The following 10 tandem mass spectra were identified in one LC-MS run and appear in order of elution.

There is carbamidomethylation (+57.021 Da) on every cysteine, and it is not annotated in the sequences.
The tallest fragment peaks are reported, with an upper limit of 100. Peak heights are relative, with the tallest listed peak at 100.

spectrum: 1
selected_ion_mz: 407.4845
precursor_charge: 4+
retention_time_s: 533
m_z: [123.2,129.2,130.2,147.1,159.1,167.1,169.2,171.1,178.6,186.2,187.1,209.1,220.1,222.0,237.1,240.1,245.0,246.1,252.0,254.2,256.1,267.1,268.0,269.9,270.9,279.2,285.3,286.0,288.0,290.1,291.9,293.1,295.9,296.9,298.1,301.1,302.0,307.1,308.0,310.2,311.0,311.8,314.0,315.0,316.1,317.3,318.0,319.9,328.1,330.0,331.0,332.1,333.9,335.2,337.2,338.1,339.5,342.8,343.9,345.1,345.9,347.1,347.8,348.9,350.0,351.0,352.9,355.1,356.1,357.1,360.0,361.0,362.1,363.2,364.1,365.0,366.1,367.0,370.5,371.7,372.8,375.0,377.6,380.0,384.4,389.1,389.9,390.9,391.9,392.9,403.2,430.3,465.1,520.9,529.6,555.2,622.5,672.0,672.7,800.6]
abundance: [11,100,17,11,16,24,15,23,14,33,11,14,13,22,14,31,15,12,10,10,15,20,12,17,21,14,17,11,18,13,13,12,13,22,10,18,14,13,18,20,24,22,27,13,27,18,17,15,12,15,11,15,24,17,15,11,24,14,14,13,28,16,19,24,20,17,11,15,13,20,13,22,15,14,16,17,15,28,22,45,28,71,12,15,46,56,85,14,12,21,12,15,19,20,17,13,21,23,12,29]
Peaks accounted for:
129.2: y1-H2O
147.1: y1
186.2: b2
285.3: b3
384.4: b4
465.1: y9 2+
529.6: y10 2+
622.5: y12 2+
672.0: y13 2+
800.6: y8
Candidate sequences: {"GKVVSVEKGSTTAHVK": "99%"}
Intensity explained: 16%
Bonds covered: 7 of 15
Order taken from the database: G1-K2, S5-V6, G9-V15

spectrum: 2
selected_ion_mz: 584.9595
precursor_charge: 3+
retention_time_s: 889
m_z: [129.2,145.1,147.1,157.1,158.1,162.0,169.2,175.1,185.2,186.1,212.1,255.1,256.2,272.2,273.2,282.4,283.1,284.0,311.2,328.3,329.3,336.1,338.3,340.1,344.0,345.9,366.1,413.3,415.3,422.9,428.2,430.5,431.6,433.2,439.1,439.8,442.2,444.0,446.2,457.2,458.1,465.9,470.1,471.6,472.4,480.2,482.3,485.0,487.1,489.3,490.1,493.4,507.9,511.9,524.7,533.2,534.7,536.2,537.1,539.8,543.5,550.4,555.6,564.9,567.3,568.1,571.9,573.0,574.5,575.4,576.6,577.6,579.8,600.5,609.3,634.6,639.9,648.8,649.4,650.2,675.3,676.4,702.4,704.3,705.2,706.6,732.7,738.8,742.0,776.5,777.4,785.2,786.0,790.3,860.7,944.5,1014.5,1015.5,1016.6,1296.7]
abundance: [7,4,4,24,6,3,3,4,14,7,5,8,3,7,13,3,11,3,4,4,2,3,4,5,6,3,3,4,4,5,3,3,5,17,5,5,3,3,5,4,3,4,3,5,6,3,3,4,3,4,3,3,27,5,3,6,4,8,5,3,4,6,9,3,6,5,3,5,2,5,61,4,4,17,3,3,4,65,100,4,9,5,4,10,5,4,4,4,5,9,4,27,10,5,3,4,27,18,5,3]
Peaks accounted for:
157.1: a2
185.2: b2
255.1: b3-NH3
311.2: b4-H2O
433.2: y15 3+
457.2: b5
489.3: y5
507.9: y11 2+
543.5: y12 2+
571.9: y13 2+
600.5: y14 2+
648.8: y15 2+
675.3: y7
676.4: y7 iso1
704.3: y16-H2O 2+ or y16-NH3 2+
785.2: y18 2+
1014.5: y11
1015.5: y11 iso1
1296.7: y15
Candidate sequences: {"ALSGQPGGAPGGKGEAERGG": "99%"}
Intensity explained: 36%
Bonds covered: 8 of 19
Order taken from the database: A1-L2, S3-Q5, P10-K13, G14-E15, A16-G20

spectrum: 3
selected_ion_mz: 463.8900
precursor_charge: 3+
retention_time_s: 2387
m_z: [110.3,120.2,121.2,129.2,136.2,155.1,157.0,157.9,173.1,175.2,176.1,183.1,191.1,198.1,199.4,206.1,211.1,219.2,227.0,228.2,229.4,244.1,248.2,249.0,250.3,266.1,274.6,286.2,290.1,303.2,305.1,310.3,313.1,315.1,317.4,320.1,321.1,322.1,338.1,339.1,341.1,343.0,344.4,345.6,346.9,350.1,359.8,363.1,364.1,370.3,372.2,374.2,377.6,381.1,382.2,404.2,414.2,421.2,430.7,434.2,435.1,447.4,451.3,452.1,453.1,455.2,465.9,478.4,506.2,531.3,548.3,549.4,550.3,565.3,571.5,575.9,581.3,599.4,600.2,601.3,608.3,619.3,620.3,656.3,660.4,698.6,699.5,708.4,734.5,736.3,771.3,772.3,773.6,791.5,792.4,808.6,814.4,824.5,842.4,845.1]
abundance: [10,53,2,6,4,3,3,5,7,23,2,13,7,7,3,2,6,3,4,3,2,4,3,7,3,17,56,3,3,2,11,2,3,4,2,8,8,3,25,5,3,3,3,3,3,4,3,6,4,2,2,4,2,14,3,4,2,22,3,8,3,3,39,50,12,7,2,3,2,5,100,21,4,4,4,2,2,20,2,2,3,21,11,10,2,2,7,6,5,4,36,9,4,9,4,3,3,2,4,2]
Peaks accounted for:
120.2: immonium F
175.2: y1
266.1: b2
274.6: y4 2+
338.1: y2
381.1: b3
382.2: b3 iso1
451.3: y3
452.1: b4
453.1: b4 iso1
548.3: y4
549.4: y4 iso1
599.4: b5 or b11-H2O 2+
619.3: y5
620.3: y5 iso1
656.3: b6
771.3: b7
772.3: b7 iso1
791.5: y7
792.4: y7 iso1
842.4: b8
Candidate sequences: {"HQDAFGDAPIYR": "99%"}
Intensity explained: 61%
Bonds covered: 10 of 11
Order taken from the database: H1-Q2

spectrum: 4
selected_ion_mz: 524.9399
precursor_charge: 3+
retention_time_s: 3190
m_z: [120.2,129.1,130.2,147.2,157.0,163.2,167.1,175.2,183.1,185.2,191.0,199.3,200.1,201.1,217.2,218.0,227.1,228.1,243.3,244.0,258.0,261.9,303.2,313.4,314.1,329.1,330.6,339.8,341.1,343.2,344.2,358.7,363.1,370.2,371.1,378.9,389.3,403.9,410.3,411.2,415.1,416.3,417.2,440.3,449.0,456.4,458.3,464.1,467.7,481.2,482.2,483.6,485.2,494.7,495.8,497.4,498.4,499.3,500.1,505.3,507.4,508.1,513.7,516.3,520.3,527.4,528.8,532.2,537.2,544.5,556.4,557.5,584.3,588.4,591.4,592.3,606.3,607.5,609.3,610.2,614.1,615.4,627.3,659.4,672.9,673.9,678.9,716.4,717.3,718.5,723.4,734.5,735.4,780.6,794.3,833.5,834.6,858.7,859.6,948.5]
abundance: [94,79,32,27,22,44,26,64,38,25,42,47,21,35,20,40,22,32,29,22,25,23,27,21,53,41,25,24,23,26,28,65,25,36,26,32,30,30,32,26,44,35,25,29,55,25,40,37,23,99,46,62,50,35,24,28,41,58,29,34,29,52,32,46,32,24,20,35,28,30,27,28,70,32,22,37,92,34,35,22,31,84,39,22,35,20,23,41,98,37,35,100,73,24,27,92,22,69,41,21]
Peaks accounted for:
129.1: y1-H2O
147.2: y1
201.1: b2
499.3: b5
606.3: y5
607.5: y5 iso1
614.1: b11 2+
627.3: b6
734.5: y6
833.5: y7
834.6: y7 iso1
Candidate sequences: {"EALNAQIVQMQEAK": "99%"}
Intensity explained: 16%
Bonds covered: 8 of 13
Order taken from the database: E1-A2, L3-A5, M10-Q11, E12-A13

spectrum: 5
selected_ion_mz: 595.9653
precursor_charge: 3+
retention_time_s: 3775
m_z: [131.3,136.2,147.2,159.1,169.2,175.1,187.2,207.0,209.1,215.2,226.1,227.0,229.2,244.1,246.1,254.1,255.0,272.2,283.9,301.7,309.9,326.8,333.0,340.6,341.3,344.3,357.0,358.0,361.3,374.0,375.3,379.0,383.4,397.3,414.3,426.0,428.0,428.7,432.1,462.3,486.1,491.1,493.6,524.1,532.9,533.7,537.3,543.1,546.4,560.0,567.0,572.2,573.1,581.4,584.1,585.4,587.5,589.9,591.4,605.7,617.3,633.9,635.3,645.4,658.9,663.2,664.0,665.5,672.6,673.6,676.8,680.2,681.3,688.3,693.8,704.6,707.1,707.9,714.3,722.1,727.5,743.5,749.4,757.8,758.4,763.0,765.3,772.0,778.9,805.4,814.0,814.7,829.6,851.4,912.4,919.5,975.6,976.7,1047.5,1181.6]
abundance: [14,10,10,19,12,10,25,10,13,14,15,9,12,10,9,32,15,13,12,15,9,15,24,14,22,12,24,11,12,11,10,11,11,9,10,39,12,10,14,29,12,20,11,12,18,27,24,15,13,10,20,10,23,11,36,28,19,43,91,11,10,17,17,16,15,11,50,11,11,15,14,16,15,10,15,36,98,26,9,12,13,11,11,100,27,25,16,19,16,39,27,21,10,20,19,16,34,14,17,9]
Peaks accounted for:
175.1: y1
226.1: b2-H2O
244.1: b2
361.3: y3
375.3: b3
426.0: b8-H2O 2+
462.3: y4
591.4: y5
663.2: b12 2+
704.6: y6
763.0: b14 2+ or y14-H2O 2+
772.0: y14 2+
805.4: y7
829.6: y15 2+
975.6: y9
976.7: y9 iso1
Candidate sequences: {"QDMADHLGLTIETVSR": "99%"}
Intensity explained: 21%
Bonds covered: 10 of 15
Order taken from the database: A4-L7, G8-L9, V14-S15

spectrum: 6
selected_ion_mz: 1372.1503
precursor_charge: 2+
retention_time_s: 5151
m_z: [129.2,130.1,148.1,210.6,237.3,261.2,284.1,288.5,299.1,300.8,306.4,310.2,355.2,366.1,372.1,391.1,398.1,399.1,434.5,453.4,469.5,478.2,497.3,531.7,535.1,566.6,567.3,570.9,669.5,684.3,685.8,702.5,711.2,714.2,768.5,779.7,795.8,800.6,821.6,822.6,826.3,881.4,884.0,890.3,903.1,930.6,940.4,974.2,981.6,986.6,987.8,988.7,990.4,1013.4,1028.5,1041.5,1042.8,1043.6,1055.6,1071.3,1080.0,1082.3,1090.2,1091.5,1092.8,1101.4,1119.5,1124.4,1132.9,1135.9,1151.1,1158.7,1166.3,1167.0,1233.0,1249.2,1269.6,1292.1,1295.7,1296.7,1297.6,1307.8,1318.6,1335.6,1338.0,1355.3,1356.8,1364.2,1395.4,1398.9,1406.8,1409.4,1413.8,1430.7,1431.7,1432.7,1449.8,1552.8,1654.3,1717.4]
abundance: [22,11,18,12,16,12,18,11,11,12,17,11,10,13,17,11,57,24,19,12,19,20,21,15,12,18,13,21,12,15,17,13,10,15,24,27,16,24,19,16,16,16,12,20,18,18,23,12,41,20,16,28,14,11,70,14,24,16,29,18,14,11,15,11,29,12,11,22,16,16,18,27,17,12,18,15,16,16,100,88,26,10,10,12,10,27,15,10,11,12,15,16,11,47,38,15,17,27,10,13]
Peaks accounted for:
261.2: b2
391.1: y3
398.1: b3
469.5: a4
497.3: b4
768.5: y6
800.6: b7
986.6: y8
1028.5: b9
1124.4: y20 2+
1295.7: y11
1296.7: y11 iso1
1335.6: b12
1430.7: b13-H2O
1431.7: b13-H2O iso1
1552.8: y14
Candidate sequences: {"FLHVSTDEVYGSLPPDAFFTEESR": "99%"}
Intensity explained: 30%
Bonds covered: 11 of 23
Order taken from the database: F1-L2, S5-D7, E8-V9, G11-S12, P14-D16, A17-F18, F19-E21, E22-R24

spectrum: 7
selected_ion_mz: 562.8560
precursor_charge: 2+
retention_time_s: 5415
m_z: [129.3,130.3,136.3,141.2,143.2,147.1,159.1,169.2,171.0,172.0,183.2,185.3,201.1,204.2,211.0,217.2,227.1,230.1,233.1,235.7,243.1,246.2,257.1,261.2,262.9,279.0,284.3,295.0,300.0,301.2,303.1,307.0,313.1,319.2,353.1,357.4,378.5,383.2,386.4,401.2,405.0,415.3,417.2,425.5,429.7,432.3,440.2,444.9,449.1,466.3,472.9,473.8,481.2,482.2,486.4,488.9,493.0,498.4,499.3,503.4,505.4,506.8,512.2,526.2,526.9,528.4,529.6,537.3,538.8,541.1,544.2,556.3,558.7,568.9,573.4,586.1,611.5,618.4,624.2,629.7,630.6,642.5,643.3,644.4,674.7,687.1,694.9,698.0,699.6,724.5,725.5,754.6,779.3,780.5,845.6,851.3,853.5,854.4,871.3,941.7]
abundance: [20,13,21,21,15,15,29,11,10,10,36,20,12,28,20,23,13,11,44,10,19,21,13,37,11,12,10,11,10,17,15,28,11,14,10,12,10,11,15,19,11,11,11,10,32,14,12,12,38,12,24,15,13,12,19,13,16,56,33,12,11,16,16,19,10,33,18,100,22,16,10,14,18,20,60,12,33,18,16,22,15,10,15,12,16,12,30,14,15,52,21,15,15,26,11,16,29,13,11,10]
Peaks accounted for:
141.2: b2-H2O
159.1: b2
383.2: b4-H2O
401.2: b4 or y3
498.4: y4
611.5: y5
724.5: y6
725.5: y6 iso1
853.5: y7
854.4: y7 iso1
Candidate sequences: {"TGLELLPLLR": "90%"}
Intensity explained: 15%
Bonds covered: 5 of 9
Order taken from the database: T1-G2, P7-R10

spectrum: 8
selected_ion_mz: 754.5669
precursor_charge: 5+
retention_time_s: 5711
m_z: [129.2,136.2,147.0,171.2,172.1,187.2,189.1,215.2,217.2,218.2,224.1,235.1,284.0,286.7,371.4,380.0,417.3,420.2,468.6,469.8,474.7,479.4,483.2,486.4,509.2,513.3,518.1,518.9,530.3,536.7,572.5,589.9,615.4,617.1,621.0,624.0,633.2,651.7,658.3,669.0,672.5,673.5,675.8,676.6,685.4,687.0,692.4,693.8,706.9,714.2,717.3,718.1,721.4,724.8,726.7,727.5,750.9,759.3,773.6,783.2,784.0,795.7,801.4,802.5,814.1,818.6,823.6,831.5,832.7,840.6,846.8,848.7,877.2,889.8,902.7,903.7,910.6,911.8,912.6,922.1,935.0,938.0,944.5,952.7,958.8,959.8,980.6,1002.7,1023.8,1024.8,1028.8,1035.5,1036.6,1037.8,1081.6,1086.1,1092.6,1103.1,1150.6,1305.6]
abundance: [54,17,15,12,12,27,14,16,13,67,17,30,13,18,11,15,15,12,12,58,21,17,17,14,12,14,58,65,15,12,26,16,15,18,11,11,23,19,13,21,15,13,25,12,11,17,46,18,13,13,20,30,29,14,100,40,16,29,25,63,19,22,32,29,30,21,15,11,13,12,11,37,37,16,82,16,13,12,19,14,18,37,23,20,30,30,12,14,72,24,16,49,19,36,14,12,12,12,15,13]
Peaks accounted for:
129.2: y1-H2O
136.2: immonium Y
147.0: y1
189.1: a2
217.2: b2
218.2: y2
417.3: b7 2+
469.8: y8 2+
479.4: b4
692.4: b19 3+
714.2: y6
726.7: y13 2+
783.2: y14 2+
801.4: y7
823.6: b14 2+
848.7: y15 2+
877.2: y16 2+
902.7: b16 2+
1035.5: y9
1036.6: y9 iso1
1037.8: b19 2+
1103.1: b20 2+
1150.6: y10
Candidate sequences: {"TDYVEKPEEAKLIESAVNGMLTSLDPHSSYMDAK": "99%"}
Intensity explained: 35%
Bonds covered: 16 of 33
Order taken from the database: T1-D2, Y3-V4, E5-P7, E8-E14, S15-A16, V17-N18, T22-L24, S29-D32

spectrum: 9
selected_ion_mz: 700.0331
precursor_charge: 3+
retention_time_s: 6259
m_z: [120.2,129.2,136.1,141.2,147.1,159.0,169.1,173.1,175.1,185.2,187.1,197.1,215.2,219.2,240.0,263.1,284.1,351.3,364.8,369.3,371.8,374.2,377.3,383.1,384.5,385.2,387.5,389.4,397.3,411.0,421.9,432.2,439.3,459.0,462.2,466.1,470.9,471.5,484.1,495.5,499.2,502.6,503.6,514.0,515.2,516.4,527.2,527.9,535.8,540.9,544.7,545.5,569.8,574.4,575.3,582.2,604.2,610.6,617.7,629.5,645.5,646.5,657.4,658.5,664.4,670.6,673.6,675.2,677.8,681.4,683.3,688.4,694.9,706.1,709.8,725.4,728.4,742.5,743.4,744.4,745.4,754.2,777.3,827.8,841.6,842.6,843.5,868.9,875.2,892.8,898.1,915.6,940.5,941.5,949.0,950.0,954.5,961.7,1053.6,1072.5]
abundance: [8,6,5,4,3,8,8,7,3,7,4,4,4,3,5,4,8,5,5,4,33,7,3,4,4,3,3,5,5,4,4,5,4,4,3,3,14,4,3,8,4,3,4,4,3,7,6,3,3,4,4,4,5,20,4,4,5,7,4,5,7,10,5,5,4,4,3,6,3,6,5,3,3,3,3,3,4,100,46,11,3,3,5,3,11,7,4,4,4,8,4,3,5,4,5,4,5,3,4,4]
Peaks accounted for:
120.2: immonium F
169.1: b2-H2O
187.1: b2
284.1: b3
371.8: y7 2+
374.2: y3
574.4: y5
575.3: y5 iso1
742.5: y7
743.4: y7 iso1
841.6: y8
842.6: y8 iso1
Candidate sequences: {"DAPVFDGLDLTLVPAAEAQR": "99%"}
Intensity explained: 39%
Bonds covered: 6 of 19
Order taken from the database: D1-A2, V4-L12, P14-A15, A16-E17, A18-R20

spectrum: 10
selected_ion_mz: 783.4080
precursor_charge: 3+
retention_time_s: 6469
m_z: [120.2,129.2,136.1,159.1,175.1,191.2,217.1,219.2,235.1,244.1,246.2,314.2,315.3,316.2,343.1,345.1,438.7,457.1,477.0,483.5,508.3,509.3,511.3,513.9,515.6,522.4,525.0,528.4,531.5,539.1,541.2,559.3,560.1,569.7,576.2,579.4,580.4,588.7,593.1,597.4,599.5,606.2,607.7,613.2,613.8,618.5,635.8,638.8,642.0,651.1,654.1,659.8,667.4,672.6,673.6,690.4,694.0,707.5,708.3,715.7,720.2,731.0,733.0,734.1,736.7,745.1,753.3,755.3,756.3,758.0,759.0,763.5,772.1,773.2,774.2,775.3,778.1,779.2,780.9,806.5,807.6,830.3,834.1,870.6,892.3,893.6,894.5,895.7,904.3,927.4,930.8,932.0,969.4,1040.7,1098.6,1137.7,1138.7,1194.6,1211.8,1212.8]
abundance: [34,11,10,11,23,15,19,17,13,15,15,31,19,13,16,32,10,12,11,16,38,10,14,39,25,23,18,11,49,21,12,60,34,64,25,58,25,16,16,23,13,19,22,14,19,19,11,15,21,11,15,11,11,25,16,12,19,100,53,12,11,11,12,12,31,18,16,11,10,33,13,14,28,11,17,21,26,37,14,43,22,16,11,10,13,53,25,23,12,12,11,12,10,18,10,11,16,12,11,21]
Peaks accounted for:
120.2: immonium F
136.1: immonium Y
175.1: y1
219.2: b2
246.2: y2
314.2: b3-H2O
345.1: y3
508.3: y4
509.3: y4 iso1
559.3: b6
579.4: y5
580.4: y5 iso1
707.5: y6
708.3: y6 iso1
772.1: b15 2+
806.5: y7
807.6: y7 iso1
893.6: y8
894.5: y8 iso1
1040.7: y9
1137.7: y10
1194.6: y11
Candidate sequences: {"FALGGLIGYDFGPFSVQAYVAR": "99%"}
Intensity explained: 35%
Bonds covered: 13 of 21
Order taken from the database: F1-A2, L3-L6, I7-F11

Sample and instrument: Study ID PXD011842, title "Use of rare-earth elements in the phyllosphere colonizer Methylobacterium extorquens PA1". The sample comes from Methylorubrum extorquens PA1. Sample conditions: strain: PA1; material: bacterial cells. Enzymatic digestion was performed using trypsin. Mass spectrometer: Orbitrap Fusion. Fragmentation method: HCD. The fragment scans are low resolution (about ±0.5 m/z).